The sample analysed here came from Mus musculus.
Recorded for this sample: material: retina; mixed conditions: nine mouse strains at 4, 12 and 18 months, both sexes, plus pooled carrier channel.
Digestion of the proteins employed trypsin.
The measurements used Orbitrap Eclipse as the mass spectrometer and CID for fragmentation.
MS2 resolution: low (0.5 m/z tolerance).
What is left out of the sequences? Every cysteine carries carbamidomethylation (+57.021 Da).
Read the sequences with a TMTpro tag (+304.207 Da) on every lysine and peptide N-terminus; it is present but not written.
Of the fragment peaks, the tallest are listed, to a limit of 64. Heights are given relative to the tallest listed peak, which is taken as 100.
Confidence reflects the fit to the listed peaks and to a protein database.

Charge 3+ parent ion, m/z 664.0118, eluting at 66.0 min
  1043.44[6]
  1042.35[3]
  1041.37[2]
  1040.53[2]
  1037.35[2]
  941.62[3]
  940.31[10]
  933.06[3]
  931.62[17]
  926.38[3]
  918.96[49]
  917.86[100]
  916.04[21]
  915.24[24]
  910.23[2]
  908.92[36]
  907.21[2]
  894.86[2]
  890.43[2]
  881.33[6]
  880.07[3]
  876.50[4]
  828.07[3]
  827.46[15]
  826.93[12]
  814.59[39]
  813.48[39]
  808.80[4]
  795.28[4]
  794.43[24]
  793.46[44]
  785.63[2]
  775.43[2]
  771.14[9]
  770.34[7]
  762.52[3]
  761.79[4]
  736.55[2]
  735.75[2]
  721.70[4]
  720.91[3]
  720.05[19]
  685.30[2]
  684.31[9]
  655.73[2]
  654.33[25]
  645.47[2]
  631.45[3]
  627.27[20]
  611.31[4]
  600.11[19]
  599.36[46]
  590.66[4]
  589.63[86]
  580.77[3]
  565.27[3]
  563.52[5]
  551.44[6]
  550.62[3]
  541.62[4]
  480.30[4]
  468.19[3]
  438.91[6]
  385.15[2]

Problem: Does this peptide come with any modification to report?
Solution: No, there is none to report.

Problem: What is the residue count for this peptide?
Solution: Residues: 14.

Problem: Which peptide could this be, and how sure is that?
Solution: YSEELRDPSSALYR
Est. probability: 99%

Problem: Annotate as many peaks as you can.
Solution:
y7: 793.46
y10^2: 589.63
y11^2: 654.33
b1: 468.19
b3: 684.31
b4: 813.48
b7^2: 599.36
b12^2: 826.93
b13^2: 908.92
b3+i: 685.30
y7+i: 794.43

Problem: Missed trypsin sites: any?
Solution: Yes, 1; the enzyme did not cut after R6.

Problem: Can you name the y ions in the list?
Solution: y7, y10 and y11.

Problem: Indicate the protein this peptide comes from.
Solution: Interphotoreceptor matrix proteoglycan 2 (Impg2, Q80XH2), residues 250 to 263.

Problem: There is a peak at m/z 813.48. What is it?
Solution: The signal at m/z 813.48 is annotated b4: the first 4 residues (YSEE), charge 1+.